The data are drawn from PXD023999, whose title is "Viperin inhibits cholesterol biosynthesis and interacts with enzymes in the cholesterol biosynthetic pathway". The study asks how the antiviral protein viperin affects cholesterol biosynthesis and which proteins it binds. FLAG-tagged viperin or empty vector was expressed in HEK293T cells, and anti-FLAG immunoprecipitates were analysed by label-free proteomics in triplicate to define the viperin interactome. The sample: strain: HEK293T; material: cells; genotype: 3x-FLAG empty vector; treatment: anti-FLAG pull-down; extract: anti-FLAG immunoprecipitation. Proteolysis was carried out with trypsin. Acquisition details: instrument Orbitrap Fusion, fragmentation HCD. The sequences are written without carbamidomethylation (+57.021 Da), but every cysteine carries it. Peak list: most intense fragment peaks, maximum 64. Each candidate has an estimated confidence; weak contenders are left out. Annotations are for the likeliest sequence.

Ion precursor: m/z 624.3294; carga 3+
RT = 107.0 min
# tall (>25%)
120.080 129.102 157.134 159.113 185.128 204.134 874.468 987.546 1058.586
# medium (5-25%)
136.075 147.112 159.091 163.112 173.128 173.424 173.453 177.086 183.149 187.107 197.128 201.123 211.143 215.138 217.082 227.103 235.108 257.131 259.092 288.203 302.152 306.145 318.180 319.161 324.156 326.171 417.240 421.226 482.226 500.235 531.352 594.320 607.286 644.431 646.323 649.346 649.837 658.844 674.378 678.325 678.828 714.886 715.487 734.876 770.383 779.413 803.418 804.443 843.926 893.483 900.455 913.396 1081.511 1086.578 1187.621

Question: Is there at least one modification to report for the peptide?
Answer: None.

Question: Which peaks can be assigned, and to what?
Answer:
- a2, 157.134
- b2, 185.128
- y2, 288.203
- y3, 417.240
- internal EELQ, 500.235
- y10++, 594.320
- y11-H2O++, 649.346
- y11-NH3++, 649.837
- y5, 674.378
- y12++, 714.886
- y13++, 779.413
- y6, 803.418
- y14++, 843.926
- y7, 874.468
- y8, 987.546
- y9, 1058.586
- y10, 1187.621

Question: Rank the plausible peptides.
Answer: ALEELQEALAEKEELR
Assignment confidence: very strong, 99%